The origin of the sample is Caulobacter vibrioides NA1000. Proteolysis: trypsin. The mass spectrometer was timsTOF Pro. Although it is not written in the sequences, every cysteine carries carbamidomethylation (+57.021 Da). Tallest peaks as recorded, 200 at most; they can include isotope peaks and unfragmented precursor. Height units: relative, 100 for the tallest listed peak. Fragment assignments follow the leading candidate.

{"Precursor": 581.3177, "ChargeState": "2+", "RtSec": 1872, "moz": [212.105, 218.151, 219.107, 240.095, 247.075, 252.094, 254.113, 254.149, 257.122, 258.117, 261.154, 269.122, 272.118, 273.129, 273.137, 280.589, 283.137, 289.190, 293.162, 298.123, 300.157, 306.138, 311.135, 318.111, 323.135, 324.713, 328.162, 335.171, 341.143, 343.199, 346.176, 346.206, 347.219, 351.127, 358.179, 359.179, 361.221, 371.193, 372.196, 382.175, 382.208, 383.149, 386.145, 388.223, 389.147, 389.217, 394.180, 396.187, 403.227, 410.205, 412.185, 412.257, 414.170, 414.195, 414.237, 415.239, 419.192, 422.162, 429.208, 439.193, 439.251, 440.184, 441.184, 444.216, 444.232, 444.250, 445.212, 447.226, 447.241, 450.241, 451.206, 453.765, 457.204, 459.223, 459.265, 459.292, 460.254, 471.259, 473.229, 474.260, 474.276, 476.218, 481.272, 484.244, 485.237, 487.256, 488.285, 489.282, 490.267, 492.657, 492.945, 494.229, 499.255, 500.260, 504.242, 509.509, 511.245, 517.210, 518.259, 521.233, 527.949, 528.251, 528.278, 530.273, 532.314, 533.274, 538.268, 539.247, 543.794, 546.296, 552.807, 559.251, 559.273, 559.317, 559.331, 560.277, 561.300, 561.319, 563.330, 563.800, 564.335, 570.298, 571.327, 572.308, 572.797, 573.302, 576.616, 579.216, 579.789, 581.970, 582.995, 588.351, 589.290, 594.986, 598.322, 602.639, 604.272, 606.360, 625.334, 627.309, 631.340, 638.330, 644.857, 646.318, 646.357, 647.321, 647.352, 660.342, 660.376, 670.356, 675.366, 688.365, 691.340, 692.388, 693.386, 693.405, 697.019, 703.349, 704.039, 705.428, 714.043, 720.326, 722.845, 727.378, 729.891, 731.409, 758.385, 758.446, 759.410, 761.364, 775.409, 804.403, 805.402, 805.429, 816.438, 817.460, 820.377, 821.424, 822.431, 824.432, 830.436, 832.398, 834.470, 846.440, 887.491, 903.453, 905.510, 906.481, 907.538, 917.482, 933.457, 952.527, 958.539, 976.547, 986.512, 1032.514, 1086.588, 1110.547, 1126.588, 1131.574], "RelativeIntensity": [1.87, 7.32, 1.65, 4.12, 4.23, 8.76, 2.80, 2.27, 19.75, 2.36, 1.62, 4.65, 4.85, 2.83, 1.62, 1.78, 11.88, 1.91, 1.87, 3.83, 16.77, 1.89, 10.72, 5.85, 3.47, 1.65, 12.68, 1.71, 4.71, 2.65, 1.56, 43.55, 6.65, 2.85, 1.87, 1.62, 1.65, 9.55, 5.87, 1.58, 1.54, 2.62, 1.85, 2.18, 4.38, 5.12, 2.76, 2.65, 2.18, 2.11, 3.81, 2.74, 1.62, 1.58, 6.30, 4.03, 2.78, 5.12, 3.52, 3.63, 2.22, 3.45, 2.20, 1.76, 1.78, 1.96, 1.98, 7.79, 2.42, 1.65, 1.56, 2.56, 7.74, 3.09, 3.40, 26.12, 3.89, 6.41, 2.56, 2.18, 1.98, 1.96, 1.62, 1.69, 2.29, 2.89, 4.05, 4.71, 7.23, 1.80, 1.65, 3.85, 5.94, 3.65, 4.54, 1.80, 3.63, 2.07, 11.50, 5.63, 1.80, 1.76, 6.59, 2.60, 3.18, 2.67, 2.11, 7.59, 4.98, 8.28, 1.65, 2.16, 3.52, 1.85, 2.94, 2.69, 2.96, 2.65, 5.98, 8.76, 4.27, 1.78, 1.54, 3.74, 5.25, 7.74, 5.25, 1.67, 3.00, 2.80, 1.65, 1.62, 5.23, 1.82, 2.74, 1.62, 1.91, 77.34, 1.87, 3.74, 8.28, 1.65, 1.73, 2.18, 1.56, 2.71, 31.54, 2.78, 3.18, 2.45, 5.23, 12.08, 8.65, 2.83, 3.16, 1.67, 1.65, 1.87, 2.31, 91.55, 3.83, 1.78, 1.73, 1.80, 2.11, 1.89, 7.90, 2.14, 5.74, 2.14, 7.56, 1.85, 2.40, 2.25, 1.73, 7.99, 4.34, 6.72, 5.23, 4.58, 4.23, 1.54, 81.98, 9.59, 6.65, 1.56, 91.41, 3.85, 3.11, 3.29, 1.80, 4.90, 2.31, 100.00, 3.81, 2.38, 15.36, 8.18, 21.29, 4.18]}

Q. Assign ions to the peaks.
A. 218.151: y(2); 289.190: y(3); 346.206: y(4); 459.292: y(5); 606.360: y(6); 705.428: y(7); 834.470: y(8); 905.510: y(9); 976.547: y(10); 552.807: y(11) 2+; 257.122: b(3); 328.162: b(4); 457.204: b(5); 703.349: b(7); 887.491: y(9)-H2O; 444.250: y(9)-H2O 2+; 958.539: y(10)-H2O; 1086.588: y(11)-H2O; 543.794: y(11)-H2O 2+; 240.095: b(3)-NH3; 311.135: b(4)-NH3; 439.193: b(5)-H2O; 440.184: b(5)-NH3; 538.268: b(6)-H2O; 539.247: b(6)-NH3; 429.208: a(5); 572.308: precursor-H2O 2+; 572.797: precursor-NH3 2+; 300.157: int(AEV); 371.193: int(AAEV); 389.217: int(FIGA); 447.226: int(AEVF); 441.184: b(5)-NH3 isotope

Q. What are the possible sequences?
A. GQAAEVFIGAAK
Est. probability: 0.99

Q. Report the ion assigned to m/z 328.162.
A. The peak at m/z 328.162 is b(4): the first 4 residues (GQAA), charge 1+.

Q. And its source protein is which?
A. Iron-sulfur cluster carrier protein (CCNA_02180, A0A0H3CBE0), residues 347 to 358.

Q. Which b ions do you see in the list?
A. b3, b4, b5 and b7.

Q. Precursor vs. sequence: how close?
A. Theoretical m/z = 581.3168, thus error = +1.6 ppm.